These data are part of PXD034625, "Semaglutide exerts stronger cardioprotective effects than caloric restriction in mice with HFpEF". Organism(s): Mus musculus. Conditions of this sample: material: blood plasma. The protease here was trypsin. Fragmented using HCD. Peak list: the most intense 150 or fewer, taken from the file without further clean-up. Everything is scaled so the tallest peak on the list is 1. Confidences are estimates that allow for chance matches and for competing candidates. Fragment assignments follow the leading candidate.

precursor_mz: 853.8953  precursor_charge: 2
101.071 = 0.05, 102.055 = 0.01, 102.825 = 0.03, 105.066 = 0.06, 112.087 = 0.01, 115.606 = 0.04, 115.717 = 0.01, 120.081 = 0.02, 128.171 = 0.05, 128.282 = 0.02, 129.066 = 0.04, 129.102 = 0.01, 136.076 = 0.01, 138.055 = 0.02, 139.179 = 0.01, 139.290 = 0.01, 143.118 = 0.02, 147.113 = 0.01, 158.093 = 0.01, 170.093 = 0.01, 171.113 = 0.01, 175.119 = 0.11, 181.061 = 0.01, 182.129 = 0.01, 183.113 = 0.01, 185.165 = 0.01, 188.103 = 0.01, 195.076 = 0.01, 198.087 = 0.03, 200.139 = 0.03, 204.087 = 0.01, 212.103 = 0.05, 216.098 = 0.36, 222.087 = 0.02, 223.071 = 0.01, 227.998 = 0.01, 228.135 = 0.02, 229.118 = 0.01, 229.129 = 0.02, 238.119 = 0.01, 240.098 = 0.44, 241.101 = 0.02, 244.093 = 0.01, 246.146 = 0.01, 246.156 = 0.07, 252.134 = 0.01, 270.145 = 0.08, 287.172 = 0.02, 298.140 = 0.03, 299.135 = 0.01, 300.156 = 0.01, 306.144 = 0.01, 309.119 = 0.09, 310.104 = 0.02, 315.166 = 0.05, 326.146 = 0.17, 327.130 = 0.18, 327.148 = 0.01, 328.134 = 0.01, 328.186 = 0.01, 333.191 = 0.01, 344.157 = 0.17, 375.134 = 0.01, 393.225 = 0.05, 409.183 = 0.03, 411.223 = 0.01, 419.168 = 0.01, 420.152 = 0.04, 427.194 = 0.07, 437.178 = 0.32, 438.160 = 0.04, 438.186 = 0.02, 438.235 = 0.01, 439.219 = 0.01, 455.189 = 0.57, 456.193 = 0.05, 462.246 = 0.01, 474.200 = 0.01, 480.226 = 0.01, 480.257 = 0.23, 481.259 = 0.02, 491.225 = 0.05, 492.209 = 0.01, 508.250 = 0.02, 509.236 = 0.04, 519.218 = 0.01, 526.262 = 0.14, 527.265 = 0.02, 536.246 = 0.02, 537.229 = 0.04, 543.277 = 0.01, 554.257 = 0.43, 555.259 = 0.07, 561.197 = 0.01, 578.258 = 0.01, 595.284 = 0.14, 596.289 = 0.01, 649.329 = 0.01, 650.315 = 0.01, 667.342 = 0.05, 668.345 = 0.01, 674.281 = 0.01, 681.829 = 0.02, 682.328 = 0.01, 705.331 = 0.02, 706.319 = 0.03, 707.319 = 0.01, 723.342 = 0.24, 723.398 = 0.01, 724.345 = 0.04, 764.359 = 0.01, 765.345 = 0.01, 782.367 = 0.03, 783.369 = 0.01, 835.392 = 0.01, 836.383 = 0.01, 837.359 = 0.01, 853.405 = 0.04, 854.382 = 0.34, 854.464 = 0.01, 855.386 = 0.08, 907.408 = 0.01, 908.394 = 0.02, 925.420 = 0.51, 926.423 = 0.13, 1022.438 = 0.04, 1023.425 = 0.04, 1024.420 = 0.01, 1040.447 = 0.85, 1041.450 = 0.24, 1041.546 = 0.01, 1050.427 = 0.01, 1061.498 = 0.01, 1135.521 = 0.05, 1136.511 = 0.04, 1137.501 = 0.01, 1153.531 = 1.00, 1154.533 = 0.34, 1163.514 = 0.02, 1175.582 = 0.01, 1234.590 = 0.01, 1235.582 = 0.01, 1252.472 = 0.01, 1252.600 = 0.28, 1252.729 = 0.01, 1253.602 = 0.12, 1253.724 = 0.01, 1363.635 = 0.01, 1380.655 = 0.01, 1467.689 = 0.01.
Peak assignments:
175.119: y1 +R
246.156: y2 +A
393.225: y3 +F
480.257: y4 +S
595.284: y5 +D
723.342: y6 +Q
925.420: y8 +AM
1040.447: y9 +D
1153.531: y10 +L
1252.600: y11 +V
1380.655: y12 +Q
1467.689: y13 +S
240.098: b2 +[Gln->pyro-Glu]-QQ
327.130: b3 +S
455.189: b4 +Q
554.257: b5 +V
667.342: b6 +L
782.367: b7 +D
158.093: y1-NH3
229.129: y2-NH3
462.246: y4-H2O
578.258: y5-NH3
705.331: y6-H2O
706.319: y6-NH3
837.359: y7-NH3
907.408: y8-H2O
908.394: y8-NH3
1022.438: y9-H2O
1023.425: y9-NH3
1135.521: y10-H2O
1234.590: y11-H2O
1235.582: y11-NH3
1363.635: y12-NH3
681.829: y12-H2O²⁺
222.087: b2-H2O
223.071: b2-NH3
309.119: b3-H2O
310.104: b3-NH3
437.178: b4-H2O
438.160: b4-NH3
536.246: b5-H2O
537.229: b5-NH3
649.329: b6-H2O
650.315: b6-NH3
764.359: b7-H2O
765.345: b7-NH3
835.392: b8-H2O
836.383: b8-NH3
212.103: a2
299.135: a3
427.194: a4
526.262: a5
188.103: QS-CO internal
198.087: QS-H2O internal
200.139: QV-CO internal
216.098: QS internal
228.135: QV internal
229.118: LD internal
244.093: QD internal
300.156: LDA internal
306.144: SFA internal
315.166: SQV internal
326.146: QSQ-H2O internal
328.186: VLD internal
344.157: QSQ internal
375.134: MQD internal
101.071: imm Q
112.087: imm R-NH3
120.081: imm F
241.101: b2 isotope
327.148: QSQ-H2O internal isotope
328.134: b3 isotope
438.186: b4-H2O isotope
456.193: b4 isotope
481.259: y4 isotope
527.265: a5 isotope
555.259: b5 isotope
596.289: y5 isotope
668.345: b6 isotope
682.328: y12-H2O²⁺ isotope
707.319: y6-NH3 isotope
724.345: y6 isotope
783.369: b7 isotope
926.423: y8 isotope
1024.420: y9-NH3 isotope
1041.450: y9 isotope
1154.533: y10 isotope
1253.602: y11 isotope
Peptide: [Gln->pyro-Glu]-QQSQVLDAMQDSFAR (99%)
Mods: cyclisation to pyroglutamate on the N-terminus | Molecular formula: C71H111N21O26S | Precursor error: +1.8 ppm | Backbone bonds with an ion: 12 of 14 | From protein: Clusterin (Clu, Q06890) | Residues: 167-181 | Neutral mass: 1705.776 Da